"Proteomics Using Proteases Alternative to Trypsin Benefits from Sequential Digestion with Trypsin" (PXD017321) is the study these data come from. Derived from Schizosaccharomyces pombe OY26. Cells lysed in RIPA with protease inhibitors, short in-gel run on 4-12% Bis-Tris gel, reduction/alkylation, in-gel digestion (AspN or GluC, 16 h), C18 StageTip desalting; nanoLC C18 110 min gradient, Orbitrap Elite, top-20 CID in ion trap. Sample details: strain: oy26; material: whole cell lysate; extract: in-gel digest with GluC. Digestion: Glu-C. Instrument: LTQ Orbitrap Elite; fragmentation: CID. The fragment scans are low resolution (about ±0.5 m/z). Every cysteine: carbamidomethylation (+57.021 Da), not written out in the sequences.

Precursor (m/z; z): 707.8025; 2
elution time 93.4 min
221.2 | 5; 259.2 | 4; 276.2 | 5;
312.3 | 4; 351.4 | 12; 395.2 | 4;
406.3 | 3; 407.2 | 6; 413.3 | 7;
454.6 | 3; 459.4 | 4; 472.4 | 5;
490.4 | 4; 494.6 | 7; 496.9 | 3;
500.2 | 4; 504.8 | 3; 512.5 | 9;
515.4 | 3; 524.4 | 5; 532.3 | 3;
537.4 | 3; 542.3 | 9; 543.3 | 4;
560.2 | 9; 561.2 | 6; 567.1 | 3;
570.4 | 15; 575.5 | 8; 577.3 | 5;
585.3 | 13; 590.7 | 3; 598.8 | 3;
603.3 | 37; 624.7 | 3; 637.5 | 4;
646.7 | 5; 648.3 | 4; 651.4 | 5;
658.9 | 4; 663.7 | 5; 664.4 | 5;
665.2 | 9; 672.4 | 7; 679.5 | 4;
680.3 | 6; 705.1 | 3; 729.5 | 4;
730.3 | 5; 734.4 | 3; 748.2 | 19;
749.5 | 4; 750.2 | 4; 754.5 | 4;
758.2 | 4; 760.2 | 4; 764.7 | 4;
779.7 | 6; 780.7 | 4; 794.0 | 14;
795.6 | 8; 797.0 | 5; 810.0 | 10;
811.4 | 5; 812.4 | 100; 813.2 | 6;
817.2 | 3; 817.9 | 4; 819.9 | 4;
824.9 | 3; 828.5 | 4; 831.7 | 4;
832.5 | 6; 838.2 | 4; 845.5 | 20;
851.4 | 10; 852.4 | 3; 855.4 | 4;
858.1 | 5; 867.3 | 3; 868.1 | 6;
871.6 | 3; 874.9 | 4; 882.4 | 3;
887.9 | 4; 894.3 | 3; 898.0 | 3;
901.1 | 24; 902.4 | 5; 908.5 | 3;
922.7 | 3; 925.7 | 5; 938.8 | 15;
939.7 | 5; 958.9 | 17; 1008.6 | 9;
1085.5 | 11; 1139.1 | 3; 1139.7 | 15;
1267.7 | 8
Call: SLECINQYMQE
How sure: 99%
Close rivals: none found
Modified residues: only the fixed ones
Explained intensity: 36%
From protein: Dihydrofolate reductase (dfr1, P36591)
Matched peaks: 276.2 [y2] | 570.4 [y4] | 812.4 [y6] | 1085.5 [y8] | 490.4 [b4] | 603.3 [b5] | 845.5 [b7] | 1008.6 [b8] | 1139.7 [b9] | 1267.7 [b10] | 259.2 [y2-17] | 908.5 [y7-17] | 312.3 [b3-18] | 472.4 [b4-18] | 585.3 [b5-18] | 828.5 [b7-17] | 813.2 [y6 isotope]